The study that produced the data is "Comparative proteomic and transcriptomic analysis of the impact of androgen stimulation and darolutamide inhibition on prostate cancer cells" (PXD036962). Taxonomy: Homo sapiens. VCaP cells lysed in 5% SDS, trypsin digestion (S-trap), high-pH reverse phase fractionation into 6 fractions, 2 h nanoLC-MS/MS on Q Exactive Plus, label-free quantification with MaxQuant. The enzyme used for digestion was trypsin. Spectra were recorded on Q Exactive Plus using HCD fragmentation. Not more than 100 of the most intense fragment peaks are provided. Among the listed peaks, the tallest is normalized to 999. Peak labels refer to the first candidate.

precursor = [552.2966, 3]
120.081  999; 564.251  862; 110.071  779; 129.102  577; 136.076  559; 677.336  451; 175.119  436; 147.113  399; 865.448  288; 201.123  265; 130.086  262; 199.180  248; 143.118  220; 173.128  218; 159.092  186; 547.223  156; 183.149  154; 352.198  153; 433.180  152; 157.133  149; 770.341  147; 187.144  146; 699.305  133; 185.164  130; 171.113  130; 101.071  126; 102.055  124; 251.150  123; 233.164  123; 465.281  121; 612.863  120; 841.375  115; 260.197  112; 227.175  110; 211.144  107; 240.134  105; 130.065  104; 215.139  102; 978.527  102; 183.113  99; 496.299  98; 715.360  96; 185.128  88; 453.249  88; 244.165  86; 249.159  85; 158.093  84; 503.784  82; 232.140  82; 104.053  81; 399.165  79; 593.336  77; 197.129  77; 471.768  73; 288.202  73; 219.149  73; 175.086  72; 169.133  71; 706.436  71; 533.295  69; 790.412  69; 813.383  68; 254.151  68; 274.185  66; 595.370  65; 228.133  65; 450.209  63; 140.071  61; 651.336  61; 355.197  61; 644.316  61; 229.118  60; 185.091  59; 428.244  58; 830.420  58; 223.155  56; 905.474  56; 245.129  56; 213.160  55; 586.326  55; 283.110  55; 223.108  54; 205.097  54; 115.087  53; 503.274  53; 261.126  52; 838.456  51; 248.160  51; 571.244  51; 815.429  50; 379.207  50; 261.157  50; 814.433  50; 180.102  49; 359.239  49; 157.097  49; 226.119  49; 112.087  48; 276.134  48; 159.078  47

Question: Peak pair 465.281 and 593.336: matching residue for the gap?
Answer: The gap amounts to 128.055; the matching residue is glutamine (Q) at residue mass 128.059.

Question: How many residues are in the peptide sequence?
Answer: Residues: 14.

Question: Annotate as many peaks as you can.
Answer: 101.071 Imm-Q, 110.071 Imm-H, 112.087 Imm-R-NH3, 158.093 y1-NH3, 159.092 Imm-W, 175.119 y1, 187.144 a2, 197.129 b2-H2O, 215.139 b2, 232.140 y2, 352.198 b3, 379.207 int(HLQ), 433.180 y3-NH3, 450.209 y3, 465.281 b4, 547.223 y4-NH3, 564.251 y4, 593.336 b5, 677.336 y5, 790.412 y6, 865.448 b8, 978.527 b9

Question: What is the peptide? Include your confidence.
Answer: TLHLQTGNLLNW[Dioxidation]GR, strong